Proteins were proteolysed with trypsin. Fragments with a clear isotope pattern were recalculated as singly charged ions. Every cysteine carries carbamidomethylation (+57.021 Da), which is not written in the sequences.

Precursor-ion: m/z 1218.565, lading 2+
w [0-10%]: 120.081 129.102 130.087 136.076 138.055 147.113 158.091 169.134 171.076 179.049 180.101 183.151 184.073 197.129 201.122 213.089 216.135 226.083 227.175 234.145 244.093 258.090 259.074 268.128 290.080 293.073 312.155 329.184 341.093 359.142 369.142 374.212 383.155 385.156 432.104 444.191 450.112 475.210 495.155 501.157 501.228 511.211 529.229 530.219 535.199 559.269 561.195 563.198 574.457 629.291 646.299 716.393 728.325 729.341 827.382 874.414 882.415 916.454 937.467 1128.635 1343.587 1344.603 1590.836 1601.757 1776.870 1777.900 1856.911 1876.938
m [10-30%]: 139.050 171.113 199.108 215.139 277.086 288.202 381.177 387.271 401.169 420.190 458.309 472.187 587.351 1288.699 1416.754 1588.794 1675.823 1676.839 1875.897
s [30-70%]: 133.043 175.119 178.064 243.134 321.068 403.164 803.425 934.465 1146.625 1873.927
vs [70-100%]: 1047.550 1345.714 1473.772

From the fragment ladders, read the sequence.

The precursor is at m/z 1218.565, its charge is 2+, and its neutral mass is 2435.115 Da.

y series, reading in from the C-terminus, initial value water plus a proton (19.018):
y1 175.119: +156.101 = R
y2 288.202: +113.083 = L/I
y3 387.271: +99.069 = V
y4 458.309: +71.038 = A
y5 587.351: +129.042 = E
y6 716.393: +129.042 = E
y7 803.425: +87.032 = S
y8 934.465: +131.040 = M
y9 1047.550: +113.085 = L/I
y10 1146.625: +99.075 = V
y12 1288.699: +142.074 = maybe A + A
y13 1345.714: +57.015 = G
y14 1416.754: +71.040 = A
y15 1473.772: +57.018 = G
y16 1588.794: +115.022 = D
y17 1675.823: +87.029 = S
y18 1776.870: +101.047 = T
y19 1873.927: +97.057 = P
Delta (MH+ - last y): 562.20 = an unread stretch

b ions in order from the N-terminus, measured from a proton (1.007):
b2 243.134: +242.127 = a gap (could be E + L/I, or K + N, in either order)
b3 403.164: +160.030 = C(+57.02)
b4 563.198: +160.034 = C(+57.02)

Together the steps give <gap 242.127>CCPTSDGAG<gap 142.074>VLMSEEAVLR, with each open stretch written as its mass. I and L are not distinguished.

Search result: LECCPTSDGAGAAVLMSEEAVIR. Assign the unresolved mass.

LE accounts for the 242.127 gap (calc. 242.127).
AA accounts for the 142.074 gap (calc. 142.074).
Total: 2435.113 Da calculated, 2435.115 Da from the precursor.

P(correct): 99%
Peak annotations: 175.119 y1; 288.202 y2; 387.271 y3; 458.309 y4; 587.351 y5; 716.393 y6; 803.425 y7; 934.465 y8; 1047.550 y9; 1146.625 y10; 1288.699 y12; 1345.714 y13; 1416.754 y14; 1473.772 y15; 1588.794 y16; 1675.823 y17; 1776.870 y18; 1873.927 y19; 937.467 y19^2; 243.134 b2; 403.164 b3; 563.198 b4; 158.091 y1-NH3; 916.454 y8-H2O; 1856.911 y19-NH3; 385.156 b3-H2O; 215.139 a2; 535.199 a4; 171.113 internal AV; 199.108 internal PT; 244.093 internal DGA; 258.090 internal CP; 290.080 internal EC; 293.073 internal CC-CO; 321.068 internal CC; 401.169 internal PTSD; 432.104 internal ECC-H2O; 450.112 internal ECC; 529.229 internal PTSDGA; 133.043 immonium C(cam); 1676.839 y17 iso1